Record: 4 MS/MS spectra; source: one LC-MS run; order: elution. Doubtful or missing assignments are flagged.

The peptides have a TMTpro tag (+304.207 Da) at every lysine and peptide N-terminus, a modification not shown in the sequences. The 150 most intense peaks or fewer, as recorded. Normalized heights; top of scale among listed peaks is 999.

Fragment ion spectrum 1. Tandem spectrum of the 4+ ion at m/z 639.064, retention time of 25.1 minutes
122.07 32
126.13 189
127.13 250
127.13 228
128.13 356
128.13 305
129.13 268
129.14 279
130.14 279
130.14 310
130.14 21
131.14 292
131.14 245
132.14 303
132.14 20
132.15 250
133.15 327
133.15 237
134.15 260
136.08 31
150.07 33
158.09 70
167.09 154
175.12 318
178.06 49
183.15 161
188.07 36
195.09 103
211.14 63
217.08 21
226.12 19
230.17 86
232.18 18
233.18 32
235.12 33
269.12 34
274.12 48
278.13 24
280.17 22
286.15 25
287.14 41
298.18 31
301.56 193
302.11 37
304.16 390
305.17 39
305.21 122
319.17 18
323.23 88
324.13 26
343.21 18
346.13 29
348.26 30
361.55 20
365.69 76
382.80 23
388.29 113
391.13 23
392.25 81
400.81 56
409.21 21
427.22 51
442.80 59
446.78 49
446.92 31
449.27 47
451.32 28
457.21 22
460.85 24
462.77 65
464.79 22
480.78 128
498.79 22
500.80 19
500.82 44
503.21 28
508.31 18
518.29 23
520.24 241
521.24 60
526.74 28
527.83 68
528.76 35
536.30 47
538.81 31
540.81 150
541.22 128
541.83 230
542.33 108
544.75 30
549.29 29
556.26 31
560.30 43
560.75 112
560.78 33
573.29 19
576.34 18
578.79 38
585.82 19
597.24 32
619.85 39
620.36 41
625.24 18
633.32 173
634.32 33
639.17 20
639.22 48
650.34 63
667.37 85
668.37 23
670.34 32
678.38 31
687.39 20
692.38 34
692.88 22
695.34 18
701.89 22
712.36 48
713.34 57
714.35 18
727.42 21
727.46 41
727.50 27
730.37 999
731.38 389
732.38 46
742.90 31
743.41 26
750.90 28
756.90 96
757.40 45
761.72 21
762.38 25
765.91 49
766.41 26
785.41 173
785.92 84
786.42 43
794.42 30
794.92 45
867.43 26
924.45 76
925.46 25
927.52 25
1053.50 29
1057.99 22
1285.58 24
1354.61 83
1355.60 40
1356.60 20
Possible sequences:
* SGSNKSS[Phospho]YEGHPLSEER as its M+1 isotope (likely)
* SGSNKS[Phospho]SYEGHPLSEER as its M+1 isotope (unlikely)
Fragment annotation for the leading candidate:
| m/z | ion |
|---|---|
| 730.37 | y6 |
| 304.16 | y2 |
| 731.38 | y6 isotope |
| 128.13 | tag reporter |
| 133.15 | tag reporter |
| 175.12 | y1 |
| 130.14 | tag reporter |
| 128.13 | tag reporter |
| 132.14 | tag reporter |
| 131.14 | tag reporter |
| 129.14 | tag reporter |
| 130.14 | tag reporter |
| 129.13 | tag reporter |
| 134.15 | tag reporter |
| 127.13 | tag reporter |
| 132.15 | tag reporter |
| 131.14 | tag reporter |
| 520.24 | y4 |
| 133.15 | tag reporter |
| 541.83 | b5++ |
| 127.13 | tag reporter |
| 126.13 | tag reporter |
| 633.32 | y5 |
| 183.15 | internal PL-CO |
| 167.09 | internal GH-CO |
| 305.21 | cleaved tag |
| 542.33 | b5++ isotope |
| 195.09 | internal GH |
| 392.25 | b1 |
| 924.45 | y8 |
| 365.69 | y6++ |
| 158.09 | y1-NH3 |
| 211.14 | internal PL |
| 650.34 | b4 |
| 521.24 | y4 isotope |
| 713.34 | y6-NH3 |
| 427.22 | internal PLSE |
| 765.91 | b9-H3PO4++ |
| 712.36 | y6-H2O |
| 536.30 | b3 |
| 449.27 | b2 |
| 732.38 | y6 2nd isotope |
| 794.92 | b10-H3PO4++ isotope |
| 620.36 | b7-H3PO4++ isotope |
| 287.14 | y2-NH3 |
| 305.17 | y2 isotope |
| 619.85 | b7-H3PO4++ |
| 235.12 | internal HP |
| 634.32 | y5 isotope |
| 556.26 | internal PLSEE |
| 298.18 | internal PLS |
| 136.08 | Imm-Y |
| 794.42 | b10-H3PO4++ |
| 1053.50 | y9 |
| 346.13 | internal SEE |
| 503.21 | y4-NH3 |
| 324.13 | internal EGH |
| 867.43 | y7 |
| 766.41 | b9-H3PO4++ isotope |
| 286.15 | y2-H2O |
| 925.46 | y8 isotope |
| 1285.58 | y11-H3PO4 |
| 518.29 | b3-H2O |
| 280.17 | internal PLS-H2O |
| 217.08 | internal SE |
| 130.14 | tag reporter |
| 132.14 | tag reporter |
| 576.34 | b6-H2O++ |
| 508.31 | a3 |
| 714.35 | y6-NH3 isotope |

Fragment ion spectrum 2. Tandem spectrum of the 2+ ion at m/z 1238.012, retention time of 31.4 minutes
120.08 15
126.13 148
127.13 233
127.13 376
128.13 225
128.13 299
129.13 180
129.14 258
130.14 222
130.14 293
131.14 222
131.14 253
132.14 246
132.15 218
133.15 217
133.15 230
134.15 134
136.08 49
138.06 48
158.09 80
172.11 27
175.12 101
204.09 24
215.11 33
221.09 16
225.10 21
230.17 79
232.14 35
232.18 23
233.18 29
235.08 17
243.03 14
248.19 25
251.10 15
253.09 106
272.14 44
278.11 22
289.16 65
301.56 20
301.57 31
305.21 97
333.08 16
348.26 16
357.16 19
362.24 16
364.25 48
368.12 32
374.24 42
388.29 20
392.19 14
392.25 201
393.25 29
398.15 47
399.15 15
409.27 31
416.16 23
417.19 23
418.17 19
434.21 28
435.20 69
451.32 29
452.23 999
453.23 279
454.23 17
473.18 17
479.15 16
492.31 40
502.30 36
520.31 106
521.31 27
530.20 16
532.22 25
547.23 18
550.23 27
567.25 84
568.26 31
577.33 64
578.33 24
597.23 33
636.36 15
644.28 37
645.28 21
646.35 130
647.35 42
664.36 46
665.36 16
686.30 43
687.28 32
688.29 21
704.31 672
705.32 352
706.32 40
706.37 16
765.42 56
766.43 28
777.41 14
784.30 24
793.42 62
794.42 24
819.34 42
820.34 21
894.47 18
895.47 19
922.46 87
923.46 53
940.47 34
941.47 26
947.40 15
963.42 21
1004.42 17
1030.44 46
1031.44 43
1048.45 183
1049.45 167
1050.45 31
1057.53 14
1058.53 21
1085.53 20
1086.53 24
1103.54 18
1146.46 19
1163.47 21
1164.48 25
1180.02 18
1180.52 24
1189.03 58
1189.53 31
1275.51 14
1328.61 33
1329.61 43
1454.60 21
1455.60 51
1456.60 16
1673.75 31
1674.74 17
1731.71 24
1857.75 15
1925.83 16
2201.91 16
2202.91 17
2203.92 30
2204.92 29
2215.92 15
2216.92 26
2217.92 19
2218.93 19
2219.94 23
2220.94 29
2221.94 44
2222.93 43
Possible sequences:
* SQGS[Phospho]FEYQDTQDHDYGGR as its M+1 isotope (confident)
Mods: phosphorylation on S4
Fragment annotation:
| m/z | ion |
|---|---|
| 452.23 | y4 |
| 704.31 | y6 |
| 127.13 | tag reporter |
| 705.32 | y6 isotope |
| 128.13 | tag reporter |
| 130.14 | tag reporter |
| 453.23 | y4 isotope |
| 129.14 | tag reporter |
| 131.14 | tag reporter |
| 132.14 | tag reporter |
| 127.13 | tag reporter |
| 133.15 | tag reporter |
| 128.13 | tag reporter |
| 131.14 | tag reporter |
| 130.14 | tag reporter |
| 132.15 | tag reporter |
| 133.15 | tag reporter |
| 392.25 | b1 |
| 1048.45 | y9 |
| 129.13 | tag reporter |
| 1049.45 | y9 isotope |
| 126.13 | tag reporter |
| 134.15 | tag reporter |
| 646.35 | b4-H3PO4 |
| 253.09 | internal DH |
| 520.31 | b2 |
| 175.12 | y1 |
| 305.21 | cleaved tag |
| 922.46 | b6-H3PO4 |
| 567.25 | y5 |
| 158.09 | y1-NH3 |
| 435.20 | y4-NH3 |
| 289.16 | y3 |
| 577.33 | b3 |
| 793.42 | b5-H3PO4 |
| 923.46 | b6-H3PO4 isotope |
| 1455.60 | y12 isotope |
| 136.08 | Imm-Y |
| 364.25 | a1 |
| 1030.44 | y9-H2O |
| 272.14 | y3-NH3 |
| 1329.61 | b9-H3PO4 isotope |
| 686.30 | y6-H2O |
| 1031.44 | y9-H2O isotope |
| 819.34 | y7 |
| 647.35 | b4-H3PO4 isotope |
| 706.32 | y6 2nd isotope |
| 492.31 | a2 |
| 502.30 | b2-H2O |
| 232.14 | y2 |
| 1328.61 | b9-H3PO4 |
| 215.11 | y2-NH3 |
| 368.12 | internal DHD |
| 687.28 | y6-NH3 |
| 1050.45 | y9 2nd isotope |
| 568.26 | y5 isotope |
| 393.25 | b1 isotope |
| 434.21 | y4-H2O |
| 521.31 | b2 isotope |
| 550.23 | y5-NH3 |
| 1164.48 | y10 isotope |
| 578.33 | b3 isotope |
| 794.42 | b5-H3PO4 isotope |
| 1086.53 | b7-H3PO4 isotope |
| 416.16 | internal HDY |
| 278.11 | internal YGG |
| 225.10 | internal DH-CO |
| 1454.60 | y12 |
| 1163.47 | y10 |
| 688.29 | y6-NH3 isotope |
| 820.34 | y7 isotope |
| 1085.53 | b7-H3PO4 |
| 473.18 | internal HDYG |
| 454.23 | y4 2nd isotope |
| 1456.60 | y12 2nd isotope |
| 221.09 | internal YG |
| 947.40 | y8 |
| 120.08 | Imm-F |

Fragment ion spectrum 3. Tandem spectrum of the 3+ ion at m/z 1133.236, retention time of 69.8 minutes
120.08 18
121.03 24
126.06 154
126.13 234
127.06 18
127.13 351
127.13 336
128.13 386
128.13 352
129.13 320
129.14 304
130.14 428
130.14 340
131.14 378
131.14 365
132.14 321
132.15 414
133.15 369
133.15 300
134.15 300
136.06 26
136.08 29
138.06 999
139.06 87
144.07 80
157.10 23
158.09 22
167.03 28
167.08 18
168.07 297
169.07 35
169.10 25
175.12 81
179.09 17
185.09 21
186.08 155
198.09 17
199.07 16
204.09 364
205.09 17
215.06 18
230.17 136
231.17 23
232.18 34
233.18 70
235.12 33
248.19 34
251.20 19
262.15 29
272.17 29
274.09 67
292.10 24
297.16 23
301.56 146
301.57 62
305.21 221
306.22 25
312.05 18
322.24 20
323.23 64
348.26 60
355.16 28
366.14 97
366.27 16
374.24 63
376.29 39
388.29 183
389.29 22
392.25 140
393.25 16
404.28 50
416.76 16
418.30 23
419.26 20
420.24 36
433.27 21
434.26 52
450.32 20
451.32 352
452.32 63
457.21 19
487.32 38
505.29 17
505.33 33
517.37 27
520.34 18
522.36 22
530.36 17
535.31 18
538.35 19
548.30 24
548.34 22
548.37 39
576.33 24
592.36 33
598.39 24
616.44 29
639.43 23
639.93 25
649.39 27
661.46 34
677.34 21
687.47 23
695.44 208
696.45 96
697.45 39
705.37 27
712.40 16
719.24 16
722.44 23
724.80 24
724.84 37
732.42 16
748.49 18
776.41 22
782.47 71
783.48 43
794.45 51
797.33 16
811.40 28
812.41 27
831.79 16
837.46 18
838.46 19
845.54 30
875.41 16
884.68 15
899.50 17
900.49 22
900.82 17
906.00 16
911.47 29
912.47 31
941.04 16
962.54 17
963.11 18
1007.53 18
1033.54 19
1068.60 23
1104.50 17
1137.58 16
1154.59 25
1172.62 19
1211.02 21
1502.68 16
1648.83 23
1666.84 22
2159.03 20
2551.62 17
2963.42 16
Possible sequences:
* SISGTSTSEKPNSM[Oxidation]DT[Phospho]ANTSPFK as its M+2 isotope (possible)
* SISGTSTS[Phospho]EKPNSM[Oxidation]DTANTSPFK as its M+2 isotope (unlikely)
* SISGTST[Phospho]SEKPNSM[Oxidation]DTANTSPFK as its M+2 isotope (unlikely)
* SISGTSTSEKPNS[Phospho]M[Oxidation]DTANTSPFK as its M+2 isotope (unlikely)
Fragment annotation for the leading candidate:
| m/z | ion |
|---|---|
| 130.14 | tag reporter |
| 132.15 | tag reporter |
| 128.13 | tag reporter |
| 131.14 | tag reporter |
| 133.15 | tag reporter |
| 131.14 | tag reporter |
| 128.13 | tag reporter |
| 451.32 | y1 |
| 127.13 | tag reporter |
| 130.14 | tag reporter |
| 127.13 | tag reporter |
| 132.14 | tag reporter |
| 129.13 | tag reporter |
| 129.14 | tag reporter |
| 134.15 | tag reporter |
| 133.15 | tag reporter |
| 126.13 | tag reporter |
| 305.21 | cleaved tag |
| 695.44 | y3 |
| 392.25 | b1 |
| 696.45 | y3 isotope |
| 782.47 | y4 |
| 452.32 | y1 isotope |
| 783.48 | y4 isotope |
| 697.45 | y3 2nd isotope |
| 487.32 | b2-H2O |
| 505.33 | b2 |
| 592.36 | b3 |
| 649.39 | b4 |
| 1154.59 | b9 |
| 306.22 | cleaved tag isotope |
| 598.39 | y2 |
| 1068.60 | y7 |
| 838.46 | b6 isotope |
| 837.46 | b6 |
| 120.08 | Imm-F |
| 1007.53 | b8-H2O |
| 899.50 | b12++ |
| 732.42 | b5-H2O |
| 393.25 | b1 isotope |

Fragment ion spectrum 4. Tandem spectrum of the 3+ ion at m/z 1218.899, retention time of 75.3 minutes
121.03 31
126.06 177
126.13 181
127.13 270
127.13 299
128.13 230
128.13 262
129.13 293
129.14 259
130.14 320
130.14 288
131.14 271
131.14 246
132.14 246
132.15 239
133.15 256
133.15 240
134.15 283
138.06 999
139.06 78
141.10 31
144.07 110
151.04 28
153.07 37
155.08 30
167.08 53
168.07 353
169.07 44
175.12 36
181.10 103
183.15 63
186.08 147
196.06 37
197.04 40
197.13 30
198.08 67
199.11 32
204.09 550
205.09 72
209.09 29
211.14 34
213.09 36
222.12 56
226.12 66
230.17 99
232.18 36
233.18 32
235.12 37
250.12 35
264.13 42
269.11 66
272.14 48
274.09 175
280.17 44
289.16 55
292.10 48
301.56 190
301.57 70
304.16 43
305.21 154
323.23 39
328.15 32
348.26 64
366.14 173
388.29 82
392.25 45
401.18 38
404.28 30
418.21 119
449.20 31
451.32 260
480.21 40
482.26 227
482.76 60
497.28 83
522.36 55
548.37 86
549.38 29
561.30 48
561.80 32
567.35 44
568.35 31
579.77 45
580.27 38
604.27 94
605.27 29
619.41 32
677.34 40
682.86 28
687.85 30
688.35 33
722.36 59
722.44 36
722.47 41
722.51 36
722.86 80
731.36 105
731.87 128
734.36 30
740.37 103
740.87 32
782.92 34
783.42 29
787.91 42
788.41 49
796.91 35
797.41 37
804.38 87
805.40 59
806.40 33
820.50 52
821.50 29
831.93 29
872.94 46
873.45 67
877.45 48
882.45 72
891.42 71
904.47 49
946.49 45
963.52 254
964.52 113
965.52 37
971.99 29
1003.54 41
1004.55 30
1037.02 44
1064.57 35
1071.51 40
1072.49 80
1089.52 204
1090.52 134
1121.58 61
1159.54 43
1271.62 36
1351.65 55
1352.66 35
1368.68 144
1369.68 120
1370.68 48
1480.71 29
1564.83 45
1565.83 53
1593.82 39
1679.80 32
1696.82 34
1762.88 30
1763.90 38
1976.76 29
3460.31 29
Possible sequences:
* RSNSVDTGPSSSLST[Phospho]PTEPLS[Phospho]PTSSLGEERN as its M+1 isotope (unlikely)
* RSNSVDTGPSSSLSTPT[Phospho]EPLS[Phospho]PTSSLGEERN as its M+1 isotope (unlikely)
* RSNSVDTGPSSS[Phospho]LSTPTEPLS[Phospho]PTSSLGEERN as its M+1 isotope (unlikely)
* RSNSVDTGPSSSLS[Phospho]TPTEPLS[Phospho]PTSSLGEERN as its M+1 isotope (unlikely)
Fragment annotation for the leading candidate:
| m/z | ion |
|---|---|
| 130.14 | tag reporter |
| 127.13 | tag reporter |
| 129.13 | tag reporter |
| 130.14 | tag reporter |
| 134.15 | tag reporter |
| 131.14 | tag reporter |
| 127.13 | tag reporter |
| 128.13 | tag reporter |
| 129.14 | tag reporter |
| 133.15 | tag reporter |
| 963.52 | b6 |
| 131.14 | tag reporter |
| 132.14 | tag reporter |
| 133.15 | tag reporter |
| 132.15 | tag reporter |
| 128.13 | tag reporter |
| 482.26 | b6++ |
| 1089.52 | y10 |
| 126.13 | tag reporter |
| 305.21 | cleaved tag |
| 1368.68 | y13-H3PO4 |
| 1090.52 | y10 isotope |
| 731.87 | b12-H2O++ isotope |
| 1369.68 | y13-H3PO4 isotope |
| 418.21 | y3 |
| 964.52 | b6 isotope |
| 731.36 | b12-H2O++ |
| 740.37 | b12++ |
| 604.27 | y5 |
| 804.38 | y7 |
| 1072.49 | y10-NH3 |
| 891.42 | y8 |
| 1121.58 | b8 |
| 482.76 | b6++ isotope |
| 289.16 | y2 |
| 788.41 | b13-H2O++ isotope |
| 272.14 | y2-NH3 |
| 561.30 | b8++ |
| 1370.68 | y13-H3PO4 2nd isotope |
| 579.77 | y11-H3PO4++ |
| 946.49 | b6-NH3 |
| 787.91 | b13-H2O++ |
| 1071.51 | y10-H2O |
| 580.27 | y11-H3PO4++ isotope |
| 401.18 | y3-NH3 |
| 1763.90 | b15-H3PO4 isotope |
| 797.41 | b13++ isotope |
| 965.52 | b6 2nd isotope |
| 1271.62 | y12-H3PO4 |
| 1064.57 | b7 |
| 796.91 | b13++ |
| 688.35 | b11-H2O++ isotope |
| 328.15 | internal PTE |
| 561.80 | b8++ isotope |
| 740.87 | b12++ isotope |
| 1762.88 | b15-H3PO4 |
| 687.85 | b11-H2O++ |
| 605.27 | y5 isotope |

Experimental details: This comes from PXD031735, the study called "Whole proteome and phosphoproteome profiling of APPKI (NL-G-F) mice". This sample is of Mus musculus origin. Brains lysed, digested, labeled with 16 TMT tags and pooled; basic pH RP fractionation, 95% phosphopeptide enrichment and 5% whole proteome; nano-LC 2.5 h (proteome) or 4 h (phospho) gradient on Q Exactive HF. Experimental condition: material: brain. Digestion: trypsin. The fragmentation method was HCD, and the measurements were made on Q Exactive HF.